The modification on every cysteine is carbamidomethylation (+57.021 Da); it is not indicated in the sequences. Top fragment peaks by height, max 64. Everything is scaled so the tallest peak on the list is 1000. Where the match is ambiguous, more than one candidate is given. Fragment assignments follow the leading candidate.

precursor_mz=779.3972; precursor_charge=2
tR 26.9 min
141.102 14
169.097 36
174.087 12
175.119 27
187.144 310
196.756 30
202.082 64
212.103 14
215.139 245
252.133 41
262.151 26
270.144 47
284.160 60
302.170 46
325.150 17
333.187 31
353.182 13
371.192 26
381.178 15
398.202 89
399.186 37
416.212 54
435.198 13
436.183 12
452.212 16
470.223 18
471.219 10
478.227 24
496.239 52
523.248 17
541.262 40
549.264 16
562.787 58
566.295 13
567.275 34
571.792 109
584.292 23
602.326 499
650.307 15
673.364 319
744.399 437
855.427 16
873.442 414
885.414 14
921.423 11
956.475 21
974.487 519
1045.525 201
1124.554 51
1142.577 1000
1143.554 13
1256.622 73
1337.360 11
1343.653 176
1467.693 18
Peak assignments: 141.102 (internal PA-CO) | 169.097 (internal PA) | 174.087 (internal SN-CO) | 175.119 (y1+) | 187.144 (a2+) | 202.082 (internal SN) | 212.103 (internal NP) | 215.139 (b2+) | 252.133 (internal PAT-H2O) | 262.151 (y2+) | 270.144 (internal PAT) | 284.160 (b3-H2O+) | 302.170 (b3+) | 333.187 (y3+) | 398.202 (b4-H2O+) | 399.186 (b4-NH3+) | 416.212 (b4+) | 470.223 (internal PATEA) | 496.239 (b5-NH3+) | 541.262 (internal PATEAA) | 562.787 (y12-H2O++) | 566.295 (b6-H2O+) | 567.275 (b6-NH3+) | 571.792 (y12++) | 602.326 (y6+) | 673.364 (y7+) | 744.399 (y8+) | 855.427 (y9-H2O+) | 873.442 (y9+) | 956.475 (b10+) | 974.487 (y10+) | 1045.525 (y11+) | 1142.577 (y12+) | 1256.622 (y13+) | 1343.653 (y14+)
Candidates:
  TLSNPATEAAPTAASR	99%
Calculated monoisotopic mass: 1556.7794 Da
Share of listed intensity explained: 93%
Cleavages seen: 12 of 15
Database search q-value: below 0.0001
Source protein: UBX domain-containing protein (SMACR_01455, A0A8S8ZTB5)
Protein positions: 48-63
Species: Sordaria macrospora
Measured neutral mass: 1556.780 Da

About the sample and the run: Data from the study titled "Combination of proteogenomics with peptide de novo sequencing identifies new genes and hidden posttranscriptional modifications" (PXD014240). The biological material was derived from Sordaria macrospora. Conditions of this sample: strain: R19027 (wild type); genotype: wild type; genome: PRJNA391581; material: mycelium; time: 7 days; medium: BMM liquid medium; method: trypsin digestion, pH 8. Cleavage enzyme: trypsin.